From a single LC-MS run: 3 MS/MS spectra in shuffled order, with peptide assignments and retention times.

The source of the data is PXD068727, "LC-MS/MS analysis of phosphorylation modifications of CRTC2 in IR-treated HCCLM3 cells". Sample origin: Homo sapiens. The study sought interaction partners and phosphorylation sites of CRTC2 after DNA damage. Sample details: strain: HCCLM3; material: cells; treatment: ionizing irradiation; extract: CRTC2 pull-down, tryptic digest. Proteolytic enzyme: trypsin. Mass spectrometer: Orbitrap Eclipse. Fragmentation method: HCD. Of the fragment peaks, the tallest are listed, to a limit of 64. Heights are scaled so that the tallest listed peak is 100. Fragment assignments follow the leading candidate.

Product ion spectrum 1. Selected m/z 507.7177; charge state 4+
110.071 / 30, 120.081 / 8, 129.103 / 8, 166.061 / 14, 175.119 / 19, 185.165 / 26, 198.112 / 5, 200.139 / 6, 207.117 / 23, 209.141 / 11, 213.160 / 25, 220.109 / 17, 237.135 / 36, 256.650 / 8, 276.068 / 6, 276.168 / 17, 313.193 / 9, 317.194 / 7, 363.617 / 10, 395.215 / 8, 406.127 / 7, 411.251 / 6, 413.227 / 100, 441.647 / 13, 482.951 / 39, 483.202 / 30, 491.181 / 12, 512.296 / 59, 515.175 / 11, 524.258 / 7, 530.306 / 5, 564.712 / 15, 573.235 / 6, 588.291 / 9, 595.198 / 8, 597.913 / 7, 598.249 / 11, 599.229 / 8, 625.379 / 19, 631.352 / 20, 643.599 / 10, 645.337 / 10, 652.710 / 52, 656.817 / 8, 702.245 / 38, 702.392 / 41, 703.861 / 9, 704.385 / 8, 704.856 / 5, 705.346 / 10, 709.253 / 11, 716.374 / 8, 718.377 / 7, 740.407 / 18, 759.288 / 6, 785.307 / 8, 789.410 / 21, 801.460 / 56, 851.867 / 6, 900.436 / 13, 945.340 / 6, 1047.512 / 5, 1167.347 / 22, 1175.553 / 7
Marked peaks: Imm-H at 110.071, Imm-F at 120.081, y1 at 175.119, int LV-CO at 185.165, y3-H2O^2 at 198.112, y3^2 at 207.117, a2 at 209.141, int LV at 213.160, b2 at 237.135, y4^2 at 256.650, int C[+57.0215]D at 276.068, y2 at 276.168, y5^2 at 313.193, y3-H2O at 395.215, y3 at 413.227, y15^4 at 482.951, y15^4 iso1 at 483.202, b8^2 at 491.181, y4 at 512.296, y8^2 at 524.258, b9^2 at 564.712, y10^2 at 588.291, y14^3 at 597.913, y14^3 iso1 at 598.249, y5 at 625.379, y15^3 at 643.599, y11^2 at 656.817, b11^2 at 702.245, y12^2 at 705.346, y6 at 740.407, y7 at 900.436, y8 at 1047.512
Candidate: VHC[+119.0041]C[+57.0215]PHGAFC[+57.0215]DLVHTR
Estimated probability: 90%
RT (min): 35.6

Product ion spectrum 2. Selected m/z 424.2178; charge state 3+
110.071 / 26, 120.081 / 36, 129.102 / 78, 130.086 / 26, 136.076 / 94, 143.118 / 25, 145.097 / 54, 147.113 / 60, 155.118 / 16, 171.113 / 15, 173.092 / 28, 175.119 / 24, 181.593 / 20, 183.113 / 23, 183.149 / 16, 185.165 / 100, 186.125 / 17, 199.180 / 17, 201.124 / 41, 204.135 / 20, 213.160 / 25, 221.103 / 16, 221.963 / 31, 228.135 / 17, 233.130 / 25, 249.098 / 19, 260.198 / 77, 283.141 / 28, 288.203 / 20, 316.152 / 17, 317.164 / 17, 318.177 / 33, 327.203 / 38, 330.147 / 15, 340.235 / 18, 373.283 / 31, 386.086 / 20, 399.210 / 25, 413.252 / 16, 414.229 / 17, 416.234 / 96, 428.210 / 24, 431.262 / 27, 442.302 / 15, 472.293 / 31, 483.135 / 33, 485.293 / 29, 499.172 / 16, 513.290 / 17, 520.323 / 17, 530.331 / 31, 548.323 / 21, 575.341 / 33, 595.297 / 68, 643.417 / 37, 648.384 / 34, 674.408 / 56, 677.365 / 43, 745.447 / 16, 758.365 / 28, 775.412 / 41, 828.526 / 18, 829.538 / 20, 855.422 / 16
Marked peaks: y1-H2O at 129.102, y1-NH3 at 130.086, Imm-Y at 136.076, y1 at 147.113, y2 at 260.198, b3 at 317.164, y3 at 373.283, b4-NH3 at 399.210, b4 at 416.234, y6^2 at 428.210, int PYC[+119.0041] at 483.135, a5 at 485.293, int YC[+119.0041]I at 499.172, b5 at 513.290, y4 at 595.297, y5 at 758.365, y6 at 855.422
Candidate: KMGVPYC[+119.0041]IIK
Estimated probability: 90%
RT (min): 54.4

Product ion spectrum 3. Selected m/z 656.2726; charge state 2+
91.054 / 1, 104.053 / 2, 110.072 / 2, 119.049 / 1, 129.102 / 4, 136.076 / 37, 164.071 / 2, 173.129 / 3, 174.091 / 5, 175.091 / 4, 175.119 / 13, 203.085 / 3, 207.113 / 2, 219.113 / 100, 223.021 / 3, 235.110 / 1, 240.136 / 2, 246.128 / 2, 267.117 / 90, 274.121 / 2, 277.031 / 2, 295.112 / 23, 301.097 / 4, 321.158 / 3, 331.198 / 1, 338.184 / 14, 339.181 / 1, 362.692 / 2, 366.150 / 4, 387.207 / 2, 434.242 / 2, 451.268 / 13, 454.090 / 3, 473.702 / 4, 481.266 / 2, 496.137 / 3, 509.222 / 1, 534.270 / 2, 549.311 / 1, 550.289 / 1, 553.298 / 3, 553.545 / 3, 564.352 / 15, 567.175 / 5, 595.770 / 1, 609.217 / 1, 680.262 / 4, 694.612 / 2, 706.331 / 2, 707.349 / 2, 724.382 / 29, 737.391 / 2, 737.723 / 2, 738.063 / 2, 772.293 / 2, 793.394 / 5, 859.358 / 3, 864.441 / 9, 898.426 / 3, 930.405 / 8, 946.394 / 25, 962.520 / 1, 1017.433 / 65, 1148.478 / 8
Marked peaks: Imm-M at 104.053, Imm-Y at 136.076, int MA-CO at 175.091, y1 at 175.119, int MA at 203.085, int C[+57.0215]L-CO at 246.128, a2 at 267.117, int C[+57.0215]L at 274.121, b2 at 295.112, y2-NH3 at 321.158, y2 at 338.184, y5^2 at 362.692, b3 at 366.150, int C[+57.0215]LL at 387.207, y3-NH3 at 434.242, y3 at 451.268, int AC[+119.0041]C[+57.0215] at 454.090, y6^2 at 473.702, int C[+119.0041]C[+57.0215]L at 496.137, y7^2 at 509.222, y4 at 564.352, int AC[+119.0041]C[+57.0215]L at 567.175, int C[+119.0041]C[+57.0215]LL at 609.217, y5-NH3 at 707.349, y5 at 724.382, y6 at 946.394, y7 at 1017.433, y8 at 1148.478
Candidate: YMAC[+119.0041]C[+57.0215]LLYR
Estimated probability: 90%
RT (min): 66.1